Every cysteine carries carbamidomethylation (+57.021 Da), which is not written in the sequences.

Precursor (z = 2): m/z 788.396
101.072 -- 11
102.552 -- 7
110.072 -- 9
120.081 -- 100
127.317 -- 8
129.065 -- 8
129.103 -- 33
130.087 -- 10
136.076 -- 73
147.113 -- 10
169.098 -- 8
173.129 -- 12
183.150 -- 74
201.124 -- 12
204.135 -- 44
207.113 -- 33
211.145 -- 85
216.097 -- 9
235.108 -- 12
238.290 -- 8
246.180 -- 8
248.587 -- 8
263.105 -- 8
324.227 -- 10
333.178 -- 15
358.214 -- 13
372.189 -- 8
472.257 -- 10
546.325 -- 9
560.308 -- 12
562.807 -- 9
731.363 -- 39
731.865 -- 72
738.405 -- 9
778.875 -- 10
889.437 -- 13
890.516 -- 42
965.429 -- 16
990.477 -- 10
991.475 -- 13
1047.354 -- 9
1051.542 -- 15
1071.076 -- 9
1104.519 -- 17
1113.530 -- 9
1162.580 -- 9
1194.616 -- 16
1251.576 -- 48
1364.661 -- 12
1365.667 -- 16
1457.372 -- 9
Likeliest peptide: IPLFNTDVDNLEGK with an M+1 precursor - 90%
Share of listed intensity explained: 62%; Bond coverage: 10 of 13; Source protein: Pseudouridylate synthase 7 homolog (PUS7, Q96PZ0); Observed mass: 1574.777 Da (M+1 peak)
Peak labels:
120.081,immonium F
211.145,b(2)
183.150,a(2)
731.865,y(13)(2+)+i
1251.576,y(11)
204.135,y(2)
731.363,y(13)(2+)
129.103,y(1)-H2O
1104.519,y(10)
1365.667,y(12)+i
333.178,y(3)
358.214,internal PLF
889.437,y(8)
991.475,y(9)+i
560.308,y(5)
1364.661,y(12)
324.227,b(3)
990.477,y(9)
147.113,y(1)
472.257,internal PLFN
130.087,y(1)-NH3
216.097,internal NT

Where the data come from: The sample was taken from Homo sapiens. Sample conditions: fraction: 07. The digesting enzyme was trypsin. Method used for fragmentation: HCD.